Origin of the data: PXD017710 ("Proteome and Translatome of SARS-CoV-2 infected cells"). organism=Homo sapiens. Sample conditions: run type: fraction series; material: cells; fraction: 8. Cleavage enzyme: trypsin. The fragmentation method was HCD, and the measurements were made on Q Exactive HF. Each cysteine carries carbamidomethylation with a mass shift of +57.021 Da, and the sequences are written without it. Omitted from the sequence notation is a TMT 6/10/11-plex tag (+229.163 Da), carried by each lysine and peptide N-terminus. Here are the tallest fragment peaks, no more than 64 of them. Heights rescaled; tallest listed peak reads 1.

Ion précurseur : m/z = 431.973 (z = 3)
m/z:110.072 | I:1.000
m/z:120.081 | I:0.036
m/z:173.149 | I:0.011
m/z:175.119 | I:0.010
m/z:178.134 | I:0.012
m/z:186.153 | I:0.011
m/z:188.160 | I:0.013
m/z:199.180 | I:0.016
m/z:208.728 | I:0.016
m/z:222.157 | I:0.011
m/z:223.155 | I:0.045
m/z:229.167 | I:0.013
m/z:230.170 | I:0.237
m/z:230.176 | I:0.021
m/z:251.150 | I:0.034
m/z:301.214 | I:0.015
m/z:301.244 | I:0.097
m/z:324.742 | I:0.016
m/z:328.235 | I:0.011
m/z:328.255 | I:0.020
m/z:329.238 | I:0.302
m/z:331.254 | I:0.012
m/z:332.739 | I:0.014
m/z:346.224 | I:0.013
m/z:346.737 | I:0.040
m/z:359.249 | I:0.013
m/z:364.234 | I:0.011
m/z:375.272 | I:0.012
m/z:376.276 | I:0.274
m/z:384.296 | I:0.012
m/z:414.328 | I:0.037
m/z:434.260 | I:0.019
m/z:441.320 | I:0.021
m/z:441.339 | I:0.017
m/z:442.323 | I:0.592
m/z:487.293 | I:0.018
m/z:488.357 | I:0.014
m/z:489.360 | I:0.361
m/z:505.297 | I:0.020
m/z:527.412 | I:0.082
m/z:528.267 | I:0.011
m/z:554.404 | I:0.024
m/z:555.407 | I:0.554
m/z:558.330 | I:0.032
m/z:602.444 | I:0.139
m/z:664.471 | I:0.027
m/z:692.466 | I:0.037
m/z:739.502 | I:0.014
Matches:
1. VLLHLLK	0.80
2. VILHLLK	0.15
Measured neutral mass: 1292.897 Da
Fragment matches (best match): 110.07 Imm-H, 223.16 internal LH-CO, 230.17 cleaved tag, 251.15 internal LH, 301.24 a1, 329.24 b1, 346.74 b4++, 359.25 y1-NH3, 364.23 internal LLH, 376.28 y1, 414.33 a2, 442.32 b2, 489.36 y2, 527.41 a3, 555.41 b3, 602.44 y3, 664.47 a4, 692.47 b4, 739.50 y4